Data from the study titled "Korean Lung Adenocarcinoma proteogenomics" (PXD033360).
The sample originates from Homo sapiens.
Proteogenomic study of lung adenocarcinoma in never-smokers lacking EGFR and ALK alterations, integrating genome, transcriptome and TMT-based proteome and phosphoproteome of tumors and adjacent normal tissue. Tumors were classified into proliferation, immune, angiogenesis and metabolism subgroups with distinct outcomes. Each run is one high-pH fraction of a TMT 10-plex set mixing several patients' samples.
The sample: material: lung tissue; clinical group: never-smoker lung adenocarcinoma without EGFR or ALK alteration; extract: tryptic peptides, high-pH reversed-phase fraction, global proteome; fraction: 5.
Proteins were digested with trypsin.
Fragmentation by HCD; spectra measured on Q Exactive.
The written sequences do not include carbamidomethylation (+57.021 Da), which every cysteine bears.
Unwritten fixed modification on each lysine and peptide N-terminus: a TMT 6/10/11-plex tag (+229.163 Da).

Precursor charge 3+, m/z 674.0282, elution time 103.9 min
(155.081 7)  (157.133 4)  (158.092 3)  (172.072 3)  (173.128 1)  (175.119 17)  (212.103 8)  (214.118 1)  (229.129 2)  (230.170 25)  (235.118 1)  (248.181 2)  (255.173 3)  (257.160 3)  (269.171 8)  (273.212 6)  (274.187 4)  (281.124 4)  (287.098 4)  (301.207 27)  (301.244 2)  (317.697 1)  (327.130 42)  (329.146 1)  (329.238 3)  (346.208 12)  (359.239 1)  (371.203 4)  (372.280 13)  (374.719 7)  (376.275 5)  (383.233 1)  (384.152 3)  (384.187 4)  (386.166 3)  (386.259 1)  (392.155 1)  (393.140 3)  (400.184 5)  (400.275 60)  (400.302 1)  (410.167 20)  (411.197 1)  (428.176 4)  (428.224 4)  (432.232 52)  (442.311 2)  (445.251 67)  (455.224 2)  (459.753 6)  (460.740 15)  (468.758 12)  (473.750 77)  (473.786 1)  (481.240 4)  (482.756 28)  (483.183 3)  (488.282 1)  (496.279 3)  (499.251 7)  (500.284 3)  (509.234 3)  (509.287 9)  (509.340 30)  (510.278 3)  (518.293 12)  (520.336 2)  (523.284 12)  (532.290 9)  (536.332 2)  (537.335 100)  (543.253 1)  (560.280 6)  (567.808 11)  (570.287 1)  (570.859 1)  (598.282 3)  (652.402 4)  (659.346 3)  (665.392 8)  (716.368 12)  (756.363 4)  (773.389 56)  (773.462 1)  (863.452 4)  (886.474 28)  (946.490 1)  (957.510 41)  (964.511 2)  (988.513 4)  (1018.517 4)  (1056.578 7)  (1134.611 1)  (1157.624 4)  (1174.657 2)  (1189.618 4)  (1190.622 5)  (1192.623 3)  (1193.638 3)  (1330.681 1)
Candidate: AVHPGGDTVAIGGVDGNVR
Estimated probability: 99%
Other contenders: -
Modifications: only the fixed ones
Theoretical neutral mass: 2019.0700 Da
Precursor error: -3.6 ppm
Share of listed intensity explained: 80%
Organism: Homo sapiens
Observed mass: 2019.063 Da
Termini: one end was not made by the enzyme
Annotated peaks: 175.119 = y1; 274.187 = y2; 445.251 = y4; 560.280 = y5; 659.346 = y6; 716.368 = y7; 773.389 = y8; 886.474 = y9; 957.510 = y10; 1056.578 = y11; 1157.624 = y12; 301.207 = b1; 400.275 = b2; 537.335 = b3; 269.171 = b3(2+); 317.697 = b4(2+); 346.208 = b5(2+); 374.719 = b6(2+); 863.452 = b7; 432.232 = b7(2+); 964.511 = b8; 482.756 = b8(2+); 532.290 = b9(2+); 1134.611 = b10; 567.808 = b10(2+); 158.092 = y1-NH3; 257.160 = y2-NH3; 371.203 = y3-NH3; 428.224 = y4-NH3; 543.253 = y5-NH3; 756.363 = y8-NH3; 946.490 = b8-H2O; 473.750 = b8-H2O(2+); 523.284 = b9-H2O(2+); 273.212 = a1; 372.280 = a2; 509.340 = a3; 155.081 = PG internal; 172.072 = GN internal; 212.103 = PGG internal; 214.118 = NV internal; 235.118 = HP internal; 287.098 = DGN internal; 327.130 = PGGD internal; 329.146 = GGVD internal; 386.166 = VDGN internal; 428.176 = PGGDT internal; 230.170 = whole tag